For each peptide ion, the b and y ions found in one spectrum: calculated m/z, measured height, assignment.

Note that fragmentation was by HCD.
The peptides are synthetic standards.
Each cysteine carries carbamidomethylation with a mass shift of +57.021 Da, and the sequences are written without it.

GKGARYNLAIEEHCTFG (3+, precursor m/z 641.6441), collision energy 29
186.124   384 b2
223.108   389 y2
374.198   106 b7^2
430.741   483 b8^2
466.259   999 b9^2
470.283   65 b5
484.186   95 y4
522.801   228 b10^2
587.322   124 b11^2
621.245   186 y5
651.844   112 b12^2
720.373   287 b13^2
747.390   300 b7
800.388   336 b14^2
840.894   82 y14^2
850.912   481 b15^2
860.474   195 b8
869.404   937 y15^2
879.330   290 y7
931.511   496 b9
992.414   446 y8
1063.451   193 y9
1302.680   147 b12

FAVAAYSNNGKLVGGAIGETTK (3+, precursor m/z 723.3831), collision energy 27
147.113   73 y1
219.113   765 b2
318.181   420 b3
349.208   98 y3
389.218   161 b4
460.255   99 b5
535.272   163 y5
618.822   39 b12^2
623.319   44 b6
648.356   64 y6
710.351   49 b7
729.899   84 y15^2
773.415   305 y16^2
776.415   87 y8
833.436   489 y9
854.947   665 y17^2
890.465   706 y18^2
925.984   999 y19^2
932.505   164 y10
975.518   414 y20^2
1011.037   106 y21^2
1045.589   100 y11

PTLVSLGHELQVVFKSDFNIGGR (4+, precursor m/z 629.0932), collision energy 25
199.108   269 b2
289.162   88 y3
312.192   109 b3
403.232   139 b8^2
467.753   157 b9^2
497.259   141 y9^2
516.289   72 y5
524.295   80 b10^2
588.325   195 b11^2
615.992   69 y16^3
637.859   74 b12^2
669.862   177 y12^2
672.694   75 y18^3
701.704   628 y19^3
733.891   229 y13^2
734.727   299 y20^3
772.422   999 y21^3
790.433   110 y14^2
806.104   460 y22^3
854.954   89 y15^2
865.416   156 y8

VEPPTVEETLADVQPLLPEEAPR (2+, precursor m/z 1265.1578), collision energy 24
229.118   6 b2
272.172   21 y2
343.209   12 y3
623.340   28 b6
698.347   228 y6
811.431   21 y7
881.425   11 b8
982.473   18 b9
1021.568   199 y9
1095.557   39 b10
1149.626   63 y10
1151.102   999 y21^2
1166.594   35 b11
1248.695   32 y11
1281.621   25 b12
1363.722   52 y12
1380.689   52 b13
1434.759   67 y13
1508.748   62 b14
1547.843   25 y14
1648.891   18 y15
1831.969   50 b17
1906.976   9 y17

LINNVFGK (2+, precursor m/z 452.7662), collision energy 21
147.113   11 y1
204.134   67 y2
227.175   332 b2
339.682   11 y6^2
341.218   24 b3
351.203   79 y3
396.224   44 y7^2
450.271   28 y4
455.261   10 b4
554.330   19 b5
564.314   56 y5
678.357   999 y6
701.398   11 b6
758.420   2 b7
791.441   112 y7

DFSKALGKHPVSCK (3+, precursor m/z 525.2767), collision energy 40
147.113   405 y1
263.103   210 b2
295.652   219 y5^2
307.143   298 y2
350.135   44 b3
364.181   105 y6^2
394.175   710 y3
456.740   73 y8^2
478.230   33 b4
492.767   34 b9^2
493.244   238 y4
513.282   87 y9^2
548.800   160 y10^2
549.267   107 b5
590.297   999 y5
612.848   53 y11^2
634.343   67 b12^2
656.364   70 y12^2
662.351   52 b6
719.372   20 b7
727.356   109 y6
847.467   26 b8
855.451   23 y7
912.472   89 y8
1025.556   31 y9
1096.593   44 y10

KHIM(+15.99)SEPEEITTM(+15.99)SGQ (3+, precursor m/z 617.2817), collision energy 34
147.076   999 y1
204.098   348 y2
266.161   141 b2
291.130   195 y3
307.160   22 b5^2
371.681   185 b6^2
379.245   172 b3
420.208   209 b7^2
438.165   145 y4
484.729   167 b8^2
526.281   128 b4
539.213   111 y5
549.250   463 b9^2
605.792   151 b10^2
613.313   85 b5
640.261   123 y6
656.316   79 b11^2
742.355   628 b6
753.345   53 y7
968.451   172 b8
1097.493   376 b9
1210.577   89 b10

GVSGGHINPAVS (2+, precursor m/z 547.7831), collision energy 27
106.050   42 y1
157.097   59 b2
205.118   240 y2
244.129   15 b3
276.155   2 y3
361.683   41 b8^2
373.208   71 y4
410.209   305 b9^2
445.728   916 b10^2
487.251   16 y5
495.262   312 b11^2
608.315   48 b7
722.358   326 b8
737.394   3 y7
794.416   6 y8
819.411   13 b9
851.437   12 y9
890.448   999 b10
938.469   50 y10
989.516   50 b11

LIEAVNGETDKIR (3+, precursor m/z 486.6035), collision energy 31
175.119   296 y1
227.175   358 b2
288.203   117 y2
356.218   50 b3
381.211   24 y6^2
409.722   113 y7^2
416.298   180 y3
427.255   21 b4
466.743   539 y8^2
516.278   509 y9^2
531.325   85 y4
551.796   401 y10^2
616.318   999 y11^2
632.373   286 y5
642.346   23 b12^2
672.859   180 y12^2
761.415   156 y6
818.437   604 y7
932.480   810 y8
1031.548   139 y9
1102.585   61 y10

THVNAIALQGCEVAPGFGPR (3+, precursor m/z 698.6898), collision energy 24
175.119   50 y1
239.114   44 b2
315.672   342 y6^2
329.193   102 y3
338.182   32 b3
351.190   36 y7^2
354.195   74 b7^2
410.737   152 b8^2
452.225   32 b4
474.767   50 b9^2
503.277   65 b10^2
523.262   68 b5
533.283   64 y5
545.261   69 y10^2
583.293   40 b11^2
630.336   999 y6
636.346   310 b6
637.801   83 y12^2
647.814   185 b12^2
694.343   30 y13^2
697.348   67 b13^2
701.373   734 y7
707.383   502 b7
729.862   69 y14^2
732.867   40 b14^2
800.441   427 y8
820.468   294 b8
911.949   27 b18^2
929.484   268 y9
948.526   222 b9
1005.548   93 b10
1089.515   85 y10
1146.536   296 y11
1165.578   35 b11
1274.595   36 y12
1294.621   52 b12
1393.689   35 b13
1464.726   48 b14

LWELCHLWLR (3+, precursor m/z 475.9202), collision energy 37
175.119   603 y1
288.203   290 y2
300.171   257 b2
362.716   419 y5^2
429.213   61 b3
442.732   286 y6^2
474.282   953 y3
499.274   130 y7^2
563.795   100 y8^2
587.366   999 y4
656.835   29 y9^2
724.425   815 y5
839.387   40 b6
884.456   671 y6
952.471   20 b7
997.540   366 y7
1126.583   170 y8

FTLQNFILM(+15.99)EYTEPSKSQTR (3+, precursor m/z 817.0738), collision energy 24
175.119   15 y1
249.123   357 b2
276.167   7 y2
362.207   38 b3
402.222   106 y7^2
466.743   34 y8^2
490.266   129 b4
491.257   44 y4
517.267   32 y9^2
598.799   45 y10^2
604.309   71 b5
619.352   9 y5
663.320   58 y11^2
736.838   216 y12^2
751.377   79 b6
793.380   523 y13^2
803.437   207 y7
849.922   658 y14^2
864.461   25 b7
923.456   508 y15^2
932.480   31 y8
977.545   16 b8
980.478   999 y16^2
1033.527   66 y9
1044.507   634 y17^2
1101.049   408 y18^2
1124.581   10 b9
1151.573   61 y19^2
1196.591   22 y10
1325.633   18 y11
1472.669   10 y12

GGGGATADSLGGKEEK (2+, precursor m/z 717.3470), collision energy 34
115.050   33 b2
147.113   175 y1
172.072   66 b3
229.093   311 b4
276.155   205 y2
300.130   503 b5
401.178   215 b6
405.198   191 y3
472.215   120 b7
517.262   120 y10^2
533.293   69 y4
567.786   410 y11^2
587.242   141 b8
590.314   200 y5
603.304   107 y12^2
631.815   139 y13^2
647.336   699 y6
660.326   241 y14^2
688.836   91 y15^2
760.420   257 y7
787.358   71 b10
847.452   673 y8
962.479   999 y9
1033.516   922 y10
1134.564   810 y11
1158.539   108 b14
1205.601   125 y12